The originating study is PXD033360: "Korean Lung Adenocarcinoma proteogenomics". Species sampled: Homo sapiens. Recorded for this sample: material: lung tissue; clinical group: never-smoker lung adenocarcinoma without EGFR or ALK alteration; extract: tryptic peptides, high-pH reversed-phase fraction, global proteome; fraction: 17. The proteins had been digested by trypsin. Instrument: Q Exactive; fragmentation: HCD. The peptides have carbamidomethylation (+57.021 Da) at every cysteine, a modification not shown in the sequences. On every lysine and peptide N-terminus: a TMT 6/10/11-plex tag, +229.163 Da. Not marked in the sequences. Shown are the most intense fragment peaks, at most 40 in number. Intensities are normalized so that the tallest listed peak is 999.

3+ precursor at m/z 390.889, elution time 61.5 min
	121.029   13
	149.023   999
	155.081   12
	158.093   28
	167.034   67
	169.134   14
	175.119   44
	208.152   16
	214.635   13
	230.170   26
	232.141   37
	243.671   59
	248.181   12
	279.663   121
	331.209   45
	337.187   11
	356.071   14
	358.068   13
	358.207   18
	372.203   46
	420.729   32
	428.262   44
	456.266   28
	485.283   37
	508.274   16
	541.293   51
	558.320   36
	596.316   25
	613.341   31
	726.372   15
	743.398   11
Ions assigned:
y1 +R 175.12
y2 +G 232.14
y3 +V 331.21
y4 +P 428.26
y4(2+) 214.64
y5 +G 485.28
y6 +Q 613.34
b3 +RGD 558.32
b3(2+) 279.66
b5 +QG 743.40
b5(2+) 372.20
b6(2+) +P 420.73
y1-NH3 158.09
y6-NH3 596.32
b3-NH3 541.29
b5-NH3 726.37
cleaved tag 230.17
Rank 1: RGDQGPVGR
Conf.: 0.99
PTMs: only the fixed ones; Molecular formula: C45[13C]4H84N17[15N]O15; Calculated monoisotopic mass: 1169.6468 Da; Share of listed intensity explained: 33%; Protein: Collagen alpha-2(I) chain (COL1A2, P08123); Organism: Homo sapiens; Observed mass: 1169.645 Da; Specificity: one end was not made by the enzyme; Order not shown by the fragments: R1-D3